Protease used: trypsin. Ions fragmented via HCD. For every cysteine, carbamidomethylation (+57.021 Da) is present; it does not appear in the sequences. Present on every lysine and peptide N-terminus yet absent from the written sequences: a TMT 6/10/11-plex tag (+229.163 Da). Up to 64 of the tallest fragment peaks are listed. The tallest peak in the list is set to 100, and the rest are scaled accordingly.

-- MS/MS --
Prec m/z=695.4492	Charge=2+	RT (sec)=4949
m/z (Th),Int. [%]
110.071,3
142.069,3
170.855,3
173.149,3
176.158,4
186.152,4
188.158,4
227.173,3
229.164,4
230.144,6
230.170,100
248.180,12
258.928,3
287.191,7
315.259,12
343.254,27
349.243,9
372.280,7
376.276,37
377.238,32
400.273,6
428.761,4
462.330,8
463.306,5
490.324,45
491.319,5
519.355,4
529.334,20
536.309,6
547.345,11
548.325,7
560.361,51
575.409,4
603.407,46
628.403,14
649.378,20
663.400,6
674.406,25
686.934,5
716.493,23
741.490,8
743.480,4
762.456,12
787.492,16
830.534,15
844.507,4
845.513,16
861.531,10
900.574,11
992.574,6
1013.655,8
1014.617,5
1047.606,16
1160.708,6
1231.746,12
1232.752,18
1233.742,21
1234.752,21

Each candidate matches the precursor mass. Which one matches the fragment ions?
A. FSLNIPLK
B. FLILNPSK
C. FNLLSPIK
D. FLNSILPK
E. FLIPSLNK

Answer: B
Matched b and y ions by option: 4 for A, 13 for B, 4 for C, 6 for D and 8 for E.

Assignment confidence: secure
Interpreted peaks:
| m/z | ion |
|---|---|
| 230.17 | tag ion |
| 560.36 | y3 |
| 603.41 | b3 |
| 490.32 | b2 |
| 376.28 | y1 |
| 377.24 | b1 |
| 674.41 | y4 |
| 716.49 | b4 |
| 787.49 | y5 |
| 830.53 | b5 |
| 900.57 | y6 |
| 349.24 | a1 |
| 462.33 | a2 |
| 1013.66 | y7 |
| 463.31 | y2 |
| 1014.62 | b7 |
| 686.93 | prec-NH3^2 |
| 575.41 | a3 |
| 227.17 | internal-LI |